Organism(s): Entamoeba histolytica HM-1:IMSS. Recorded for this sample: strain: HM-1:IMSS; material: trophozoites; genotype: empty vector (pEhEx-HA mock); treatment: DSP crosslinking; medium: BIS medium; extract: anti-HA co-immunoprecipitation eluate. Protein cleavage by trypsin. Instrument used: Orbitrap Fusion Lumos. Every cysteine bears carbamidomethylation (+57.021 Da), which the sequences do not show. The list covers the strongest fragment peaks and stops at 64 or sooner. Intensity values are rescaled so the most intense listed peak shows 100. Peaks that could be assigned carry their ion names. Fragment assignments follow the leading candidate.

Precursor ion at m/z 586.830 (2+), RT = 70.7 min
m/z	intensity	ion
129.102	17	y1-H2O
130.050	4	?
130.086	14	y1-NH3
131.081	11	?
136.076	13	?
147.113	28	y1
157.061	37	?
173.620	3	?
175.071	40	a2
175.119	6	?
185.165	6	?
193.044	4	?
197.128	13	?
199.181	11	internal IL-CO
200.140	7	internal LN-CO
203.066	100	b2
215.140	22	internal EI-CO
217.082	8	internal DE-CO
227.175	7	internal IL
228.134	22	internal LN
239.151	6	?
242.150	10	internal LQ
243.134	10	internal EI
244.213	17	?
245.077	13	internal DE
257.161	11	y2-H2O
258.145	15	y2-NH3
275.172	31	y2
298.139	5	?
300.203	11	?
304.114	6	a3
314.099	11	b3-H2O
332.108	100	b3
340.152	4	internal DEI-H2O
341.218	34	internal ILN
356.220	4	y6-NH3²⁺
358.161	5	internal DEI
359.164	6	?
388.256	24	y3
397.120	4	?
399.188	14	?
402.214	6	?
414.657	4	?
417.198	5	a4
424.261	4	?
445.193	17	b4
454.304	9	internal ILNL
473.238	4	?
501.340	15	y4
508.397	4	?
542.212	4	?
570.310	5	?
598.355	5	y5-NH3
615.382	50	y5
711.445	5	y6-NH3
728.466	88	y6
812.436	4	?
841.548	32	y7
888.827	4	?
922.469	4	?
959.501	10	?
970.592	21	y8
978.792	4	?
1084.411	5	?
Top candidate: SDEILNLLQK, firm, 99%
PTMs: none
Elemental formula: C51H89N13O18
Bonds covered: 8 of 9
Protein's organism: Entamoeba histolytica
Neutral mass: 1171.645 Da
Order not fixed by the main ion series: S1-D2